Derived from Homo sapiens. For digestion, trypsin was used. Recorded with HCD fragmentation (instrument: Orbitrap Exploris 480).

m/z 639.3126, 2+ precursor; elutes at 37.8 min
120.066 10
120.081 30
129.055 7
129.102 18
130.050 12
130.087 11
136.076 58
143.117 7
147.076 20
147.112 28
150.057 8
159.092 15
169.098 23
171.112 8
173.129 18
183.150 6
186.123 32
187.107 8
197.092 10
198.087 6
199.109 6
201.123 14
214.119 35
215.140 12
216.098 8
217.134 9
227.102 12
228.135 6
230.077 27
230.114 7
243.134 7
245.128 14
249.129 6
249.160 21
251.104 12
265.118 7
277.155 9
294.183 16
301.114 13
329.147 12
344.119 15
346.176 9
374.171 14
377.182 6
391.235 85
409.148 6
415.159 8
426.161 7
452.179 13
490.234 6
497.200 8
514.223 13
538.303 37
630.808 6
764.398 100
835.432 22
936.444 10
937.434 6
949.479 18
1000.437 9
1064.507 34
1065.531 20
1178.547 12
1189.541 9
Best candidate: VNDNAPEFPFK 99%
Mods: none | Elemental formula: C59H84N14O18 | Precursor mass error: +1.4 ppm | Matched intensity: 64% | Bond coverage: 9 of 10 | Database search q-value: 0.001 | Peptide ends: one end was not made by the enzyme | Order not fixed by the main ion series: P6-E7
Peak labels:
| m/z | ion |
|---|---|
| 120.081 | imm F |
| 129.102 | y1-H2O |
| 130.087 | y1-NH3 |
| 147.112 | y1 |
| 169.098 | internal-AP |
| 186.123 | a2 |
| 197.092 | b2-NH3 |
| 199.109 | internal-PE-CO |
| 214.119 | b2 |
| 217.134 | internal-FP-CO |
| 227.102 | internal-PE |
| 230.077 | internal-ND |
| 245.128 | internal-FP |
| 277.155 | y2-NH3 |
| 294.183 | y2 |
| 301.114 | internal-DNA |
| 329.147 | b3 |
| 344.119 | internal-NDN |
| 374.171 | internal-PEF |
| 391.235 | y3 |
| 415.159 | internal-NDNA |
| 426.161 | b4-NH3 |
| 497.200 | b5-NH3 |
| 514.223 | b5 |
| 538.303 | y4 |
| 764.398 | y6 |
| 835.432 | y7 |
| 949.479 | y8 |
| 1064.507 | y9 |
| 1178.547 | y10 |